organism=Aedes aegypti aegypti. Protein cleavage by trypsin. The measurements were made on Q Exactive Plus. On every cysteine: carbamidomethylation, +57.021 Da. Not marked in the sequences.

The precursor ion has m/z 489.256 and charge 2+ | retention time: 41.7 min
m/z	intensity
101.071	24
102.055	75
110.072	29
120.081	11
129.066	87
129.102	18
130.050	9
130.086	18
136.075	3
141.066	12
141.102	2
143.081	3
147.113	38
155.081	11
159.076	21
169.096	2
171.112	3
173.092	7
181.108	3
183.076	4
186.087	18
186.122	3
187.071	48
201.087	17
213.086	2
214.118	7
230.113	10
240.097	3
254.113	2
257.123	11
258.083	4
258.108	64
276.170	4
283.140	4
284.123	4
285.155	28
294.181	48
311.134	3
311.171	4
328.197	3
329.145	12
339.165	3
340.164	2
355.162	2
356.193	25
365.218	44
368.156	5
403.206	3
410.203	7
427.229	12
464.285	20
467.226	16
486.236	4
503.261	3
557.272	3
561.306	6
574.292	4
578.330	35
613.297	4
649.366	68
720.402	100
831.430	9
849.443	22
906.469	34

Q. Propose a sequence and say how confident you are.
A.
1. AGEAANVAFK (prob. 0.99)

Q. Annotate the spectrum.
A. 101.071 a2; 102.055 Imm-E; 120.081 Imm-F; 129.066 b2; 129.102 y1-18; 130.086 y1-17; 143.081 internal AA; 147.113 y1; 159.076 internal GE-28; 171.112 internal VA; 173.092 internal EA-28; 183.076 internal EA-18; 186.087 internal AN; 186.122 internal NV-28; 187.071 internal GE; 201.087 internal EA; 214.118 internal NV; 230.113 a3; 240.097 b3-18; 257.123 internal AAN; 258.108 b3; 276.170 y2-18; 285.155 internal ANV; 294.181 y2; 311.134 b4-18; 329.145 b4; 356.193 internal AANV; 365.218 y3; 464.285 y4; 561.306 y5-17; 578.330 y5; 613.297 b7; 649.366 y6; 720.402 y7; 831.430 y8-18; 849.443 y8; 906.469 y9

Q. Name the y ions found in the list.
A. y1, y2, y3, y4, y5, y6, y7, y8 and y9.

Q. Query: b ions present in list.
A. b2, b3, b4 and b7.

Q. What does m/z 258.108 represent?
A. The signal at m/z 258.108 corresponds to b3, namely the first 3 residues (AGE), charge 1+.